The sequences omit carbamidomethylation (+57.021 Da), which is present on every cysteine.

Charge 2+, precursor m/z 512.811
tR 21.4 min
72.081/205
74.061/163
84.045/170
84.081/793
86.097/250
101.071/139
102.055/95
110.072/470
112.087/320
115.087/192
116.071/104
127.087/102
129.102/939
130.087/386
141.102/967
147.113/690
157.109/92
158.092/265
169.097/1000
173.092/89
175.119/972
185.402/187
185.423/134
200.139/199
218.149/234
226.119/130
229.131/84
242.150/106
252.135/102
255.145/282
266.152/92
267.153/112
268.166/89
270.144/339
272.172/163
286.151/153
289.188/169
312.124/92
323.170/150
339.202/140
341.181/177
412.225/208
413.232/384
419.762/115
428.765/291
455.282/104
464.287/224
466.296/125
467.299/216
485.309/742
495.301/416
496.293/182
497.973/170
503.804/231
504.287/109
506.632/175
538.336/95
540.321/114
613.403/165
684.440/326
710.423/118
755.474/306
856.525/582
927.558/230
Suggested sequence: PATAAKPVAAK, probability 99%
Modified residues: none
Molecular formula: C46H81N13O13
Explained intensity: 60%
Cleavages seen: 9 of 10
Protein match: Collagen alpha-3(VI) chain (COL6A3, P12111)
Position in protein: 2938-2948
Residues whose order the peaks leave open: P7-V8
Fragment annotation:
y1: 147.113
y2: 218.149
y3: 289.188
y5: 485.309
y6: 613.403
y7: 684.440
y8: 755.474
y9: 856.525
y9 2+: 428.765
y10: 927.558
y10 2+: 464.287
b2: 169.097
b3: 270.144
b4: 341.181
y1-H2O: 129.102
y1-NH3: 130.087
y2-H2O: 200.139
y9-H2O 2+: 419.762
y10-H2O 2+: 455.282
b3-H2O: 252.135
b4-H2O: 323.170
a2: 141.102
a3: 242.150
precursor-H2O 2+: 503.804
internal AT: 173.092
internal PVA: 268.166
internal PVAA: 339.202
immonium V: 72.081
immonium T: 74.061
immonium K-NH3: 84.081

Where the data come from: Species of origin: Homo sapiens. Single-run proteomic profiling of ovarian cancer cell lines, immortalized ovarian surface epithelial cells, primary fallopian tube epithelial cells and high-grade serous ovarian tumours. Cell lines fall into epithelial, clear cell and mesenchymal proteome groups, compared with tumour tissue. Peptides were generated by digestion with trypsin. Tandem mass spectra were obtained by HCD.